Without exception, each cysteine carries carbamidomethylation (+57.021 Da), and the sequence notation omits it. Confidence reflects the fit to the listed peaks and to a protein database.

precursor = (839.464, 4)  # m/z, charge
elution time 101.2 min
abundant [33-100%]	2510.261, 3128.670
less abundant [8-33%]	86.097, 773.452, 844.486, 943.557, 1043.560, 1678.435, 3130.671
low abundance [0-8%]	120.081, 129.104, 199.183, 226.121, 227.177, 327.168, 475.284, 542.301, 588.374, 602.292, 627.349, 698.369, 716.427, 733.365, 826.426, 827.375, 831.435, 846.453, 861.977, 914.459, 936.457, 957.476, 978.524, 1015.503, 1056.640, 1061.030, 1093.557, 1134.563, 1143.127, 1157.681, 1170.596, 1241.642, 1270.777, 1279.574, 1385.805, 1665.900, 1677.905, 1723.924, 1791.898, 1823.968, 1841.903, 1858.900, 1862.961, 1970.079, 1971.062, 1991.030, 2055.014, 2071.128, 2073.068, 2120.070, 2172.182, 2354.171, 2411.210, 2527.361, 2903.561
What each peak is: 475.284: y(4); 588.374: y(5); 716.427: y(6); 773.452: y(7); 844.486: y(8); 943.557: y(9); 1056.640: y(10); 1157.681: y(11); 1270.777: y(12); 1385.805: y(13); 1970.079: y(18); 2071.128: y(19); 2172.182: y(20); 1143.127: y(21)^2; 2527.361: y(24); 2903.561: y(27); 3128.670: y(29); 1043.560: y(29)^3; 227.177: b(2); 1841.903: b(17); 199.183: a(2); 1677.905: prec^2; 327.168: internal PQT; 602.292: internal PQTFQ; 86.097: imm. L/I; 120.081: imm. F
Proposed sequence: LLPQTFQGGQITTNDLNKDLTLVAGQIEKAK
Reliability: secure, 99%
Elemental formula: C148H248N40O48
Calculated mass: 3353.8195 Da
Intensity explained: 57%
Bonds covered: 18 of 30
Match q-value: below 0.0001
From protein: OprD family porin (U0037_29440, A0ACD4XSQ5)
Organism: Pseudomonas fluorescens
Order not fixed by the main ion series: P3-Q4, T5-Q7, G8-Q10, N14-N17, E28-K31

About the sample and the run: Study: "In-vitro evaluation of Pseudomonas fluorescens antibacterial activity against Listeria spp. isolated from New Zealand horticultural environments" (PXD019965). The sample was taken from Pseudomonas fluorescens. Sample details: material: cells; medium: BHI broth; time: 24 h growth; extract: whole-cell lysate, tryptic digest. The protease here was trypsin. Instrument | TripleTOF 6600.